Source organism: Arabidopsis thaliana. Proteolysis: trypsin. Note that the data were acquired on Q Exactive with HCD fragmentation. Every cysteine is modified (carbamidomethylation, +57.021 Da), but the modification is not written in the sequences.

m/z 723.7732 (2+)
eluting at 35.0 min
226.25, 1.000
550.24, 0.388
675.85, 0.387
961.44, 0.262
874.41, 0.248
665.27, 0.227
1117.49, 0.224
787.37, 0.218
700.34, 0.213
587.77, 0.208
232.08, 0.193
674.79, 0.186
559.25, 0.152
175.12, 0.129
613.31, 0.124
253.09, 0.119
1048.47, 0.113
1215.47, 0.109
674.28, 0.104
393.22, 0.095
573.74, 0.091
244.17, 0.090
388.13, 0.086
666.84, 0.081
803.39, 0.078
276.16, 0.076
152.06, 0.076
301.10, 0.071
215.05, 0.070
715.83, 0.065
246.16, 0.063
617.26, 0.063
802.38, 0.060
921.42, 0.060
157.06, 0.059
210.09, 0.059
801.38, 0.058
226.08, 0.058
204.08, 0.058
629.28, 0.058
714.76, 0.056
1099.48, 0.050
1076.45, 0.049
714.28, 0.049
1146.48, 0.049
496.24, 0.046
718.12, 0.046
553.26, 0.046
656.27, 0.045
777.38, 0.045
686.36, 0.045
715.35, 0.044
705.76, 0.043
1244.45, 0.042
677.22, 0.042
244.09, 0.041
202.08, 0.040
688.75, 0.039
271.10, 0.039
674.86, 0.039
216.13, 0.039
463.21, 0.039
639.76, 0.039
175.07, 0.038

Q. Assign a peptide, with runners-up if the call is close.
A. ACS(+79.97)SSSSSGYFAR
Match confidence: 95%

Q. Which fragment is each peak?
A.
m/z 175.12: y1
m/z 204.08: a2
m/z 232.08: b2
m/z 246.16: y2
m/z 301.10: b3-H3PO4
m/z 388.13: b4-H3PO4
m/z 393.22: y3
m/z 559.25: y11-H3PO4(2+)
m/z 613.31: y5
m/z 674.79: prec-H3PO4(2+)
m/z 700.34: y6
m/z 714.76: prec-H2O(2+)
m/z 787.37: y7
m/z 874.41: y8
m/z 961.44: y9
m/z 1048.47: y10
m/z 1117.49: y11-H3PO4
m/z 1215.47: y11

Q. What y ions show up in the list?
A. y1, y2, y3, y5, y6, y7, y8, y9, y10 and y11.

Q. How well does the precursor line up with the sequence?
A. Theoretical m/z 723.7714; mass error +2.5 ppm.

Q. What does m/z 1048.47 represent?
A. Peak at m/z 1048.47, assigned y10: the last 10 residues (SSSSSGYFAR), charge 1+.

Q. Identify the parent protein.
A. Formate dehydrogenase, chloroplastic/mitochondrial (FDH1, Q9S7E4), residues 13 to 25.